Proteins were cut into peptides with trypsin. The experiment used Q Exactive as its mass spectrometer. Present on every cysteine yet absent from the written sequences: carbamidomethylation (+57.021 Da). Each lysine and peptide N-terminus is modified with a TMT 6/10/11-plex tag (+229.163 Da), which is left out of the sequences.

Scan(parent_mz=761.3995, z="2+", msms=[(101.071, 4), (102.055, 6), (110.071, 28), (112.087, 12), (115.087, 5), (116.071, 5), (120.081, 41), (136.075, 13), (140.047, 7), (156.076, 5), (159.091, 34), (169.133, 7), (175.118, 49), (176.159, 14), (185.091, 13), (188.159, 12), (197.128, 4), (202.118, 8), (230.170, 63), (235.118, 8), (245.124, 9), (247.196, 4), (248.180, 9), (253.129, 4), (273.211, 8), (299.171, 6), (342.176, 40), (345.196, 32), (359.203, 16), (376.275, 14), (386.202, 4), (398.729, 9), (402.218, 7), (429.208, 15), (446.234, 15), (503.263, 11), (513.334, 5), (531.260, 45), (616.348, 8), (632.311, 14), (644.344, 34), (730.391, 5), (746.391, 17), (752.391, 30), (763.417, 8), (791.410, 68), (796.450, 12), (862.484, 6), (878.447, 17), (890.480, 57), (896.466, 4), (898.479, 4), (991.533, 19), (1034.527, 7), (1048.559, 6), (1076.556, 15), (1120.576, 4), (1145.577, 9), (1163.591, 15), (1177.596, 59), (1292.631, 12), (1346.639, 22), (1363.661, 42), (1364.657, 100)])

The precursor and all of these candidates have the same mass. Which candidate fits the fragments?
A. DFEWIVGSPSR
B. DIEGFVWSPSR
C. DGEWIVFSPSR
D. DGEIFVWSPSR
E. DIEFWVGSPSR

(D)

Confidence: 0.99
Marked peaks:
mz,ion
175.118,y_1
359.203,y_3
446.234,y_4
632.311,y_5
878.447,y_7
991.533,y_8
1120.576,y_9
1177.596,y_10
345.196,b_1
402.218,b_2
531.260,b_3
644.344,b_4
791.410,b_5
890.480,b_6
1076.556,b_7
1163.591,b_8
245.124,y_2-NH3
342.176,y_3-NH3
429.208,y_4-NH3
1145.577,b_8-H2O
503.263,a_3
616.348,a_4
763.417,a_5
862.484,a_6
1048.559,a_7
752.391,precursor-H2O^2+
185.091,SP internal
102.055,E immonium
112.087,R-NH3 immonium
120.081,F immonium
159.091,W immonium
230.170,intact tag